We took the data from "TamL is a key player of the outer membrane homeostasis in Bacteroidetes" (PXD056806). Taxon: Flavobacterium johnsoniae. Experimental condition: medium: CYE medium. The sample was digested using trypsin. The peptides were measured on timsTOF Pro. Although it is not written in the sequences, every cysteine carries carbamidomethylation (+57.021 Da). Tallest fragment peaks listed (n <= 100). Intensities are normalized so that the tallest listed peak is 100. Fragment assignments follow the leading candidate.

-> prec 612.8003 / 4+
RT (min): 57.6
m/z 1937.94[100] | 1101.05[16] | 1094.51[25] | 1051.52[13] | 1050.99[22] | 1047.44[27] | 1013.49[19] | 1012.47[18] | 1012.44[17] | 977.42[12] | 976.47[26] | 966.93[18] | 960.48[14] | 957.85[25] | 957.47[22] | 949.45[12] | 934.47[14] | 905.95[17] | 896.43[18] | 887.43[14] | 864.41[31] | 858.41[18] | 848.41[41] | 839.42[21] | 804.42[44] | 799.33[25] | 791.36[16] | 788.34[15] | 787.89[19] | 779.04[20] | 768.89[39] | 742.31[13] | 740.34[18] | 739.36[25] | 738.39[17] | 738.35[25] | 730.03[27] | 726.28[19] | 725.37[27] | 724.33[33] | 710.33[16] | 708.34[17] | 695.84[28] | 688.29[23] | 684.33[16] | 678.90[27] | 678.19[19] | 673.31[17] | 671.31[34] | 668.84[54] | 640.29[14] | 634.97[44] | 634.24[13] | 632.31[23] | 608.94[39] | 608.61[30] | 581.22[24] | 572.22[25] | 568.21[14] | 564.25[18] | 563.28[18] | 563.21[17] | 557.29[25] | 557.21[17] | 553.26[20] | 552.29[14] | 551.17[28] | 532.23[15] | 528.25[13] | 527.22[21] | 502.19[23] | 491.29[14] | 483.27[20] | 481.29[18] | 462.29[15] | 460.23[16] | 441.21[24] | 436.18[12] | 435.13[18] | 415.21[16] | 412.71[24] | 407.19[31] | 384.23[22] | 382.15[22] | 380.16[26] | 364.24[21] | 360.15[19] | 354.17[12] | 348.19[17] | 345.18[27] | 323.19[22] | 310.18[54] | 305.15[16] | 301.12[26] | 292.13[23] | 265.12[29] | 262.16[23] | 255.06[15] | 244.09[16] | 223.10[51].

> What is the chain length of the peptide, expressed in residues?
Length: 21 residues.

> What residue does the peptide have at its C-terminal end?
K, that is, lysine.

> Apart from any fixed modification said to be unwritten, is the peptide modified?
No, none to report.

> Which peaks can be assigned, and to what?
310.18: y2 +YK
738.35: y6
1012.47: y8 +HH
563.28: y9++ +I
725.37: y12++ +NPL
768.89: y13++ +S
804.42: y14++ +A
1937.94: y17 +ENS
1050.99: y18++ +Y
1094.51: y19++ +S
779.04: y20+++ +F
348.19: b3 +IFS
640.29: b5 +YE
839.42: y15-NH3++
896.43: y16-NH3++
360.15: NSAS internal
364.24: LIH internal

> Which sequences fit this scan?
IFSYENSASNPLIHHPEMAYK [0.99]

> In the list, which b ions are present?
b3 and b5.